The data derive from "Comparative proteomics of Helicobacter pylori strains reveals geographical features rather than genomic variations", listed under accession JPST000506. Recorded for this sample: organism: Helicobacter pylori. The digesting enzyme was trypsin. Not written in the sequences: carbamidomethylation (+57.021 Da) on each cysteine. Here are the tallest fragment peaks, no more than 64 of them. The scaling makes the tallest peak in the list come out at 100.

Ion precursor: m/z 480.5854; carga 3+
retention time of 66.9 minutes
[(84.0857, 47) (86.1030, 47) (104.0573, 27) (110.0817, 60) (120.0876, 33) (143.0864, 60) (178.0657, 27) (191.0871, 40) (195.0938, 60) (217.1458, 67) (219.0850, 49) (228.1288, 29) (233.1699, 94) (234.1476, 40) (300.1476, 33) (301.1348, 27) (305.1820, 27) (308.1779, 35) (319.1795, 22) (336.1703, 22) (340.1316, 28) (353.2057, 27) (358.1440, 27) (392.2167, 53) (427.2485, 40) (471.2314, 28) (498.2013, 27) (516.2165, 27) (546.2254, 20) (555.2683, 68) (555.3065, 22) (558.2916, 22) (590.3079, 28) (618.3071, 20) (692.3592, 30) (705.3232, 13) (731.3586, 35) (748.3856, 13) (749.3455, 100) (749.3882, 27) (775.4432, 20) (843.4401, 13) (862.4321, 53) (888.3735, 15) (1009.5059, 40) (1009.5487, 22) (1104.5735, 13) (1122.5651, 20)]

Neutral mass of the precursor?
With 1.00728 as the proton mass, (m/z − 1.00728) × 3 = 1438.734 Da.

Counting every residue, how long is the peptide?
13 residues in total.

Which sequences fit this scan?
VSMLFLGHYSASK (confidence 0.99)

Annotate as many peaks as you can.
234.1476 y2; 300.1476 b3-H2O; 305.1820 y3; 358.1440 internal GHY; 392.2167 y4; 471.2314 internal LGHY; 555.2683 y5; 618.3071 y11-H2O²⁺; 692.3592 y6; 731.3586 y7-H2O; 748.3856 b7; 749.3455 y7; 862.4321 y8; 1009.5059 y9; 1104.5735 y10-H2O; 1122.5651 y10

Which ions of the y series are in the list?
y2, y3, y4, y5, y6, y7, y8, y9 and y10.